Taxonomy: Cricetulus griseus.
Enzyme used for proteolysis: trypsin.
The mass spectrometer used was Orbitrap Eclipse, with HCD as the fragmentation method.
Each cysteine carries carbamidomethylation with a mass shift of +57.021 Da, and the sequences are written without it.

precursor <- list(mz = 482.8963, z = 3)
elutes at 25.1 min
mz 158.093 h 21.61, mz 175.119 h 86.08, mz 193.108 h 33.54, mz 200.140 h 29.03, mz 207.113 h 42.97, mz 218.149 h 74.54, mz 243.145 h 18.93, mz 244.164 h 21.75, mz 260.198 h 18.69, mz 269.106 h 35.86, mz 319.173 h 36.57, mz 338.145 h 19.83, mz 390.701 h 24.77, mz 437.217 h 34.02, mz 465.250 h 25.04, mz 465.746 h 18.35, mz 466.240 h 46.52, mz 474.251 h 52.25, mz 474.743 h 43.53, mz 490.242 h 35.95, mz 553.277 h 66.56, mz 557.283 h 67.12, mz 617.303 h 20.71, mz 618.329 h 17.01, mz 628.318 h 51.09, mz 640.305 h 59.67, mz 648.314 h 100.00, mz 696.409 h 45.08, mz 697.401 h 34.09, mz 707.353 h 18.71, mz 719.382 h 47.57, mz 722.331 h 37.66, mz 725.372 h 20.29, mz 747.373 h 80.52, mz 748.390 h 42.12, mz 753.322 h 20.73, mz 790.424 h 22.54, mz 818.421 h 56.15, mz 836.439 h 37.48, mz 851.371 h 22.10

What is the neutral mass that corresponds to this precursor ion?
The expression (m/z − 1.00728) × 3 evaluates to 1445.667 Da.

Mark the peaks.
158.093 y1-NH3; 175.119 y1; 207.113 y3++; 338.145 b3; 437.217 b4; 557.283 y5; 628.318 y6; 707.353 y7-H2O; 722.331 b7; 725.372 y7

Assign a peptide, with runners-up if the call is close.
AEHVPMGPAGSTHR [good, 90%]

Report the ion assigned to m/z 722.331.
Ion b7 is the peak at m/z 722.331: the first 7 residues (AEHVPMG), charge 1+.

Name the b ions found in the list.
b3, b4 and b7.

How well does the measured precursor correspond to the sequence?
The calculated m/z equals 482.9017; accordingly, the error equals -11.3 ppm.